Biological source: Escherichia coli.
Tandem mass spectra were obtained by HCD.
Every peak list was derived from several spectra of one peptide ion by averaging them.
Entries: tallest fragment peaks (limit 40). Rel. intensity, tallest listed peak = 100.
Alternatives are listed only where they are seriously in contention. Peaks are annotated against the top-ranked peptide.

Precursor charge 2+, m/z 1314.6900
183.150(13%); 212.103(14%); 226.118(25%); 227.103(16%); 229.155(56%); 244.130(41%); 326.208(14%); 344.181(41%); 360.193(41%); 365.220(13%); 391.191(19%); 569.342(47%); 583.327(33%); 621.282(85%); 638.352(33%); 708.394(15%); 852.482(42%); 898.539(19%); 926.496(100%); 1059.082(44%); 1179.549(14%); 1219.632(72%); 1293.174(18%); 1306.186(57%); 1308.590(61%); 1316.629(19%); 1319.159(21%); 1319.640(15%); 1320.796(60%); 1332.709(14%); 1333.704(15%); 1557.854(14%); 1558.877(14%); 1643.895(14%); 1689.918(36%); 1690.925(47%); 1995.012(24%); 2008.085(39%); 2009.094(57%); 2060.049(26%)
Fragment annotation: 391.191 = y3 +SER; 621.282 = y5 +TE; 1179.549 = y11; 1308.590 = y12 +E; 2060.049 = y19; 569.342 = b5; 1320.796 = b12; 2008.085 = b19; 638.352 = b6-H2O; 1690.925 = b16-H2O; 1306.186 = parent-NH3²⁺; 2009.094 = b19 13C
Interpretation: ALLRDSPILILDEATSALDTESER (prob. 0.60)